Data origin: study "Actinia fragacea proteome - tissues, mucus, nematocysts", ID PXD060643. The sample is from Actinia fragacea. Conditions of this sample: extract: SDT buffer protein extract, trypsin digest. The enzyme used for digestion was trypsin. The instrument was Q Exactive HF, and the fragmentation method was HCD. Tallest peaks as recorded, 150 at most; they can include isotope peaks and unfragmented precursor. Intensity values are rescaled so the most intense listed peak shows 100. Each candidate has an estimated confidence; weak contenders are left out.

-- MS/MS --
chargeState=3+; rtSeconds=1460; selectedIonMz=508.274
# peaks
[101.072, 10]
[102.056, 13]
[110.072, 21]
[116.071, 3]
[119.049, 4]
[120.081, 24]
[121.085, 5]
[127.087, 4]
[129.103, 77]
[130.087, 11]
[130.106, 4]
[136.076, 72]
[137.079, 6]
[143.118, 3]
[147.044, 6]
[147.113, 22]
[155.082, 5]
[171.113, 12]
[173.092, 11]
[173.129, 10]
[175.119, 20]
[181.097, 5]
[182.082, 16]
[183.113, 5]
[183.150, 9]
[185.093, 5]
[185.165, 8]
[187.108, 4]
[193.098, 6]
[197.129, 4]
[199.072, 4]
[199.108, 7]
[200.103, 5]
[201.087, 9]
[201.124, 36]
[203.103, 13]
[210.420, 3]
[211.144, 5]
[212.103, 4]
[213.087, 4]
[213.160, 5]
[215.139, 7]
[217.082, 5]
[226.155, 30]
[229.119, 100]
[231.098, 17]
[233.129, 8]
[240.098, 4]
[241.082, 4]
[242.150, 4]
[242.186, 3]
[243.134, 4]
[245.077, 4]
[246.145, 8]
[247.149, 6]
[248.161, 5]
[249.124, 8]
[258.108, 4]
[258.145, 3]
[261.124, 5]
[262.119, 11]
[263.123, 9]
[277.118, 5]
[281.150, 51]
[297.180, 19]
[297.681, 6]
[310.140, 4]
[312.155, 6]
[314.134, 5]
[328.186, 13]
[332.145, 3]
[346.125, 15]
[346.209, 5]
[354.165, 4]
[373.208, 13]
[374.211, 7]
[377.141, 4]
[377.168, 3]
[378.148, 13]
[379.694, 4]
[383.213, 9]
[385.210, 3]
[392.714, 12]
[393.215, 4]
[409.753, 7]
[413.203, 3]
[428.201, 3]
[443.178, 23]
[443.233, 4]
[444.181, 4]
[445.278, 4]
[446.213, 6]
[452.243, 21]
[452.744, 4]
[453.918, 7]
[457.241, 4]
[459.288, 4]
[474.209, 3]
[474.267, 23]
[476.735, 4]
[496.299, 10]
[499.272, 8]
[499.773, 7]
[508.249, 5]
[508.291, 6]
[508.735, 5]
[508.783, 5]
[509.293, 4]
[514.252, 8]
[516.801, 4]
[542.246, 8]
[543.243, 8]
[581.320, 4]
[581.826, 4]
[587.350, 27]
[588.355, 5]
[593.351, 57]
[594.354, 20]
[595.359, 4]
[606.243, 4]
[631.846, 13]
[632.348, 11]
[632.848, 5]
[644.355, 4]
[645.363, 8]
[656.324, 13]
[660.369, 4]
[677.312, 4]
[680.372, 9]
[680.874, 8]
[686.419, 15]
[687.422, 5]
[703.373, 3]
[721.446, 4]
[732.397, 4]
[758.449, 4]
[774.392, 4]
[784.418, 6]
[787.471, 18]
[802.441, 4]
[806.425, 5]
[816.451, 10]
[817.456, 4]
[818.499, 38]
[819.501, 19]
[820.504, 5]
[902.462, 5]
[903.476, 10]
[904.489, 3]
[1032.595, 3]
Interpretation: YPTEDVPKPLAHR
Confidence: very strong
Not ruled out: none found
Mods: none | Theoretical neutral mass: 1521.7940 Da | Peptide ends: one end was not made by the enzyme
What each peak is:
- y1, 175.119
- y3, 383.213
- y4, 496.299
- y5, 593.351
- y5^2+, 297.180
- y6, 721.446
- y7, 818.499
- y7^2+, 409.753
- y8^2+, 459.288
- y9, 1032.595
- y9^2+, 516.801
- y10^2+, 581.320
- y11^2+, 631.846
- y12^2+, 680.372
- y12^3+, 453.918
- b2, 261.124
- b5, 606.243
- a2, 233.129
- int(DVP), 312.155
- int(TED), 346.125
- int(PTED), 443.178
- int(PTEDV), 542.246
- imm E, 102.056
- imm H, 110.072
- imm Y, 136.076
- imm Y isotope, 137.079
- y5^2+ isotope, 297.681
- int(PTED) isotope, 444.181
- y10^2+ isotope, 581.826
- y5 isotope, 594.354
- y5 2nd isotope, 595.359
- y11^2+ isotope, 632.348
- y11^2+ 2nd isotope, 632.848
- y12^2+ isotope, 680.874
- y7 isotope, 819.501
- y7 2nd isotope, 820.504